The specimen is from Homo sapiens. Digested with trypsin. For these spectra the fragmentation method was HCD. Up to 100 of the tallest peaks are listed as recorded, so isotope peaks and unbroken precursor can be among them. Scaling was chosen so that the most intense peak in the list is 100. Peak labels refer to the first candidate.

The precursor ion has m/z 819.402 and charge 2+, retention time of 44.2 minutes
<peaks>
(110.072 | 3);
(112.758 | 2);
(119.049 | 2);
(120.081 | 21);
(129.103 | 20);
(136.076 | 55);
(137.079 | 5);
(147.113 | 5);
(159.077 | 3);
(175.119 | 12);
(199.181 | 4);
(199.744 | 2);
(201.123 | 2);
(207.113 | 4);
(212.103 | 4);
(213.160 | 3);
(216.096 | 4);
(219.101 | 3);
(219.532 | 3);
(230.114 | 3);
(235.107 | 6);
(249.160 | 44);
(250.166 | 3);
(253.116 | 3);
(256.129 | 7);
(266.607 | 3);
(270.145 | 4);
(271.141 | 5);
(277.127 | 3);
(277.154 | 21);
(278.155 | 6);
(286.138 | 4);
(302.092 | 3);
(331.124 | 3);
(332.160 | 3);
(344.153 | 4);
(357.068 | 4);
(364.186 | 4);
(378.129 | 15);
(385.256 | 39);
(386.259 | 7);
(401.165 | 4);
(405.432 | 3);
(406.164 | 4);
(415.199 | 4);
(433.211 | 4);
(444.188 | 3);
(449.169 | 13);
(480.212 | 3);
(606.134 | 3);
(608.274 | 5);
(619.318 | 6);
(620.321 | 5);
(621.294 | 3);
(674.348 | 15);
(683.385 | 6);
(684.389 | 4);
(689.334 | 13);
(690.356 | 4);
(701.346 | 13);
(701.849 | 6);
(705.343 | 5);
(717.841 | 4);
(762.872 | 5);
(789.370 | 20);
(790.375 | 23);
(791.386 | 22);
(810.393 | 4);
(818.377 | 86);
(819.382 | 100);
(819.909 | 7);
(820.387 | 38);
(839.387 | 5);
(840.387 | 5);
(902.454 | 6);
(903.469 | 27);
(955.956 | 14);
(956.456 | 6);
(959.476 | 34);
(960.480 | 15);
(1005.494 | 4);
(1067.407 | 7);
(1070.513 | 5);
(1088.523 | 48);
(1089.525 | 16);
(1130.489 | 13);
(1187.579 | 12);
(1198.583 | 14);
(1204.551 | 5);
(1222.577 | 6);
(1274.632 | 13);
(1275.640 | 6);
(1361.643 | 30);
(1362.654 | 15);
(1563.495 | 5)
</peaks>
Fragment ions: 175.12 y1, 385.26 y3, 674.35 y6, 789.37 y7, 902.45 y8, 959.48 y9, 1088.52 y10, 1187.58 y11, 1274.63 y12, 1361.64 y13, 277.15 b2, 364.19 b3, 1070.51 y10-H2O, 433.21 b4-H2O, 249.16 a2, 810.39 parent-H2O^2, 201.12 internal-LS, 286.14 internal-VEG, 136.08 immonium Y, 137.08 immonium Y M+1, 250.17 a2 M+1, 278.16 b2 M+1, 386.26 y3 M+1, 960.48 y9 M+1, 1089.53 y10 M+1, 1275.64 y12 M+1, 1362.65 y13 M+1
Top candidate: YLSSVEGLDSSDPLR
Conf.: 0.99
Modifications: none
Calculated mass: 1636.7944 Da
Explained intensity: 41%
Bond coverage: 10 of 14
From protein: Hairy/enhancer-of-split related with YRPW motif protein 2 (HEY2, Q9UBP5)
Taxon: Homo sapiens